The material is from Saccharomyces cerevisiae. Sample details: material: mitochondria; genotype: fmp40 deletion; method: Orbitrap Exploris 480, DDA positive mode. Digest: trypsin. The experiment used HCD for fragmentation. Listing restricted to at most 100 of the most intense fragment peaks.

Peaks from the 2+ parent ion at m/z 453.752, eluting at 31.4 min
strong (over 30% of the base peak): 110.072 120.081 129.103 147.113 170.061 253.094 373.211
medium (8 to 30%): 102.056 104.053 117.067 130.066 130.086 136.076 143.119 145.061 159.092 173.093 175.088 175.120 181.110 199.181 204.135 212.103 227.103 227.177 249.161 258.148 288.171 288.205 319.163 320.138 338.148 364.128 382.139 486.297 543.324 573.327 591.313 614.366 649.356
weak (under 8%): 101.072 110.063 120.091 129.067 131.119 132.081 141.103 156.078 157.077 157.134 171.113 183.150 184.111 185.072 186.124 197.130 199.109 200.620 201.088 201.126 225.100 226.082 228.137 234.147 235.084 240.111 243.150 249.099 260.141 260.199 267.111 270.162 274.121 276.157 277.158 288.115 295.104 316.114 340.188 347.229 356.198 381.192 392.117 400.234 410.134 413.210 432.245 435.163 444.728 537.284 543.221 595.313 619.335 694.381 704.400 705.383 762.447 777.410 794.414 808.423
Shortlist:
#1 SGLYLPEK: 99%
Elemental formula: C42H67N9O13
Monoisotopic mass: 905.4858 Da
Share of listed intensity explained: 27%
Bond coverage: 6 of 7
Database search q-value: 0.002
Protein match: 10 kDa heat shock protein, mitochondrial (HSP10, P38910)
Taxon: Saccharomyces cerevisiae
Termini: one end was not made by the enzyme
Order not shown by the fragments: S1-G2
Peak annotations: 102.06 (imm E), 117.07 (a2), 129.10 (y1-18), 130.09 (y1-17), 136.08 (imm Y), 145.06 (b2), 147.11 (y1), 258.15 (b3), 276.16 (y2), 340.19 (internal LPE), 373.21 (y3), 486.30 (y4), 649.36 (y5), 762.45 (y6)